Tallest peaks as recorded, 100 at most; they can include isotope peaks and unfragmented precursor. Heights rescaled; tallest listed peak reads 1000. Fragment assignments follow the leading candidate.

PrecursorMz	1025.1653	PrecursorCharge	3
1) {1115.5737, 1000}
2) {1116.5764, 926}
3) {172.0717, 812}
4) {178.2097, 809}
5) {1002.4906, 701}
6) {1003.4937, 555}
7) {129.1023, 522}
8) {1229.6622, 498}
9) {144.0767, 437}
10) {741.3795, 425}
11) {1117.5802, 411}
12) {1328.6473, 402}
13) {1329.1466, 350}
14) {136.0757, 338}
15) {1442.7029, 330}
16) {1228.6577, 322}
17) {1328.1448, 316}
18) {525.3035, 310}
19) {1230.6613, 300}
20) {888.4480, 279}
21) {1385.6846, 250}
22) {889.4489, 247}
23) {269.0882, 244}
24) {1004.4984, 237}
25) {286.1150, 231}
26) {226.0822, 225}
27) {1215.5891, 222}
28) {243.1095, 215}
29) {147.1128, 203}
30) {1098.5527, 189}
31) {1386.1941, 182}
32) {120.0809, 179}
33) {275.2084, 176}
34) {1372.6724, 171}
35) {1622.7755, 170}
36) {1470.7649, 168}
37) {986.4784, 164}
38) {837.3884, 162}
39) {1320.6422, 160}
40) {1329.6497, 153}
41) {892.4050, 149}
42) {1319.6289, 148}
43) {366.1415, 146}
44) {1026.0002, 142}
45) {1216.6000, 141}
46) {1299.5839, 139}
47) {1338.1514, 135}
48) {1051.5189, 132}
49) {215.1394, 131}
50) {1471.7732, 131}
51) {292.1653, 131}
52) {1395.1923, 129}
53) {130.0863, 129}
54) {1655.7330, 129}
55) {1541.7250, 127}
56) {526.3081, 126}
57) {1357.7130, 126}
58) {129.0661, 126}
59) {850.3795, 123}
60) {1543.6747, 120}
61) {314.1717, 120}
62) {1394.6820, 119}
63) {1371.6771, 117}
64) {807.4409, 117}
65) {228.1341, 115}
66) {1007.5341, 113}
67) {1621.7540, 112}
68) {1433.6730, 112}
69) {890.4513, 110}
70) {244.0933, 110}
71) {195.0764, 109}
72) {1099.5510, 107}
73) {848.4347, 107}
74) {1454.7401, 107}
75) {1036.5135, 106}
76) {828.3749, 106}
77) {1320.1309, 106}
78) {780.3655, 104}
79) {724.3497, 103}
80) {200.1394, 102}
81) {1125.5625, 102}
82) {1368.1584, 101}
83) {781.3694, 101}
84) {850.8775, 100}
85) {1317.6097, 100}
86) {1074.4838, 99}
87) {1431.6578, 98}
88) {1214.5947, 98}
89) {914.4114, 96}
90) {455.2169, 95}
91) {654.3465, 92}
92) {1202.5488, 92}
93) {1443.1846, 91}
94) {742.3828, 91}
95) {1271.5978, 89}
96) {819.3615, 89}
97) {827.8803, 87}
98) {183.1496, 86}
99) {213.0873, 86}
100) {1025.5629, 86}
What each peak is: 147.1128 (y1); 275.2084 (y2); 525.3035 (y4); 654.3465 (y5); 741.3795 (y6); 888.4480 (y7); 1002.4906 (y8); 1115.5737 (y9); 1228.6577 (y10); 1470.7649 (y12); 129.1023 (y1-18); 130.0863 (y1-17); 724.3497 (y6-17); 1098.5527 (y9-17); 1385.6846 (y22-18^2); 850.3795 (b13-18^2); 914.4114 (b14-18^2); 120.0809 (imm. F); 136.0757 (imm. Y); 526.3081 (y4 M+1); 742.3828 (y6 M+1); 850.8775 (b13-18^2 M+1); 889.4489 (y7 M+1); 890.4513 (y7 M+2); 1003.4937 (y8 M+1); 1004.4984 (y8 M+2); 1099.5510 (y9-17 M+1); 1116.5764 (y9 M+1); 1117.5802 (y9 M+2); 1386.1941 (y22-18^2 M+1); 1471.7732 (y12 M+1)
Assignment: [Acetyl]-QN[Deamidated]PW[Oxidation]IYLNEEEKNQILNFSESYKK
Posterior probability: 0.65
Other contenders: [Acetyl]-QNPW[Oxidation]IYLN[Deamidated]EEEKNQILNFSESYKK - 0.10; [Acetyl]-Q[Deamidated]NPW[Oxidation]IYLNEEEKNQILNFSESYKK - 0.10; [Acetyl]-QNPW[Oxidation]IYLNEEEKNQILNFSESYKK picked at isotope +1 - 0.05

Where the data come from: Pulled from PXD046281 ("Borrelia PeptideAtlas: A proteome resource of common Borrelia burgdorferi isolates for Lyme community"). The specimen is from Borreliella burgdorferi. Sample details: run type: fraction series; strain: B31-5A4; extract: total proteome, high pH reversed-phase fractionation; fraction: fraction 6.